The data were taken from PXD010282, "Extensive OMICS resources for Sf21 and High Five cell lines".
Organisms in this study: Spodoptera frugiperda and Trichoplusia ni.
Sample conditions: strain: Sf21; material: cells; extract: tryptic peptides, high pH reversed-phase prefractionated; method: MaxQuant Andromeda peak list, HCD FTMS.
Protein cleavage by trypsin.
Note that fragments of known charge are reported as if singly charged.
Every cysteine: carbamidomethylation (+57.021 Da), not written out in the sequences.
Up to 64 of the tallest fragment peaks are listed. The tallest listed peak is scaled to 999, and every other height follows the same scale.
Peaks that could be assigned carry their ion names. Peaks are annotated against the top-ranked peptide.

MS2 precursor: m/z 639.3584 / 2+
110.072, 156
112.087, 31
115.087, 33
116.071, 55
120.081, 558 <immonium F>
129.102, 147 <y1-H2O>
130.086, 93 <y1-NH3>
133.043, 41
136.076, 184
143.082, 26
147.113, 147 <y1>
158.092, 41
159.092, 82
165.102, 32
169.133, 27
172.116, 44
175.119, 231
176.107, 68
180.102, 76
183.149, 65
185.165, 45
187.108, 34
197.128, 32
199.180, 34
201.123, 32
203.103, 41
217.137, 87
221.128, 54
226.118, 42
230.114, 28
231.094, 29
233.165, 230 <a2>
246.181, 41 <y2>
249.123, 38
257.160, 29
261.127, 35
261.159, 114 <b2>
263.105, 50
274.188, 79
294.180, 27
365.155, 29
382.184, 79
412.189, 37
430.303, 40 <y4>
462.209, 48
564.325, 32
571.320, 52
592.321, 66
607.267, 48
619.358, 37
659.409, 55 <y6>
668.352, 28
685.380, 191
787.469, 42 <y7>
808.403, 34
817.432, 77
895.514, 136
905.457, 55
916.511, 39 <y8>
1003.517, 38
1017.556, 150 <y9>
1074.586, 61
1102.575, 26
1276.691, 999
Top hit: LFTEQTQALVK
Estimated probability: 0.99
Elemental formula: C58H96N14O18; Matched intensity: 29%; Bonds covered: 7 of 10; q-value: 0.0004; Observed mass: 1276.702 Da